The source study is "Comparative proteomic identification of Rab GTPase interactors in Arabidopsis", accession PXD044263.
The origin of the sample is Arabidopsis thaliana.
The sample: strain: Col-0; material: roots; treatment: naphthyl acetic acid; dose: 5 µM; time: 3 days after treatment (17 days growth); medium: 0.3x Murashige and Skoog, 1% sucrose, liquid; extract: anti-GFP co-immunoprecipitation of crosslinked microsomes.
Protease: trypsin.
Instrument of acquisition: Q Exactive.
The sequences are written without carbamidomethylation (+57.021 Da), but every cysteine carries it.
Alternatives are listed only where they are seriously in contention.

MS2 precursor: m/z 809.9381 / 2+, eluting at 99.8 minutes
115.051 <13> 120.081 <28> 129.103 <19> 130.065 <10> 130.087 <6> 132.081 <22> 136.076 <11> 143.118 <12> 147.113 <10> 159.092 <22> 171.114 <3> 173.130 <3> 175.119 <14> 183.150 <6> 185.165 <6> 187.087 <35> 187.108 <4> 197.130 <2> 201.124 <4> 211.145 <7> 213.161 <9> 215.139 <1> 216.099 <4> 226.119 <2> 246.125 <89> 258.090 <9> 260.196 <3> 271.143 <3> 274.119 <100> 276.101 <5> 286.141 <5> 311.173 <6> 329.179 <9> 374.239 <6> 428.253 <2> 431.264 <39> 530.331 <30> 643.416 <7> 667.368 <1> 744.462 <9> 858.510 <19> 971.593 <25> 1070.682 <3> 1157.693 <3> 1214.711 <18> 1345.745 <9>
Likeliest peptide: SWMGSVINTIVGNLK
Certainty: firm
Calculated mass: 1617.8549 Da
Precursor error: +4.2 ppm
Matched intensity: 70%
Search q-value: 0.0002
Measured neutral mass: 1617.862 Da
Labelled peaks: y1-H2O+ (129.10), y1-NH3+ (130.09), y1+ (147.11), imm(W) (159.09), internal-VI-CO (185.17), internal-SV (187.11), internal-TI-H2O (197.13), internal-VI (213.16), internal-TI (215.14), internal-NT (216.10), a2+ (246.13), internal-MGS-H2O (258.09), y2+ (260.20), b2+ (274.12), internal-MGS (276.10), y3+ (374.24), internal-VINT (428.25), y4+ (431.26), y5+ (530.33), y6+ (643.42), y7+ (744.46), y8+ (858.51), y9+ (971.59), y11+ (1157.69), y12+ (1214.71), y13+ (1345.75)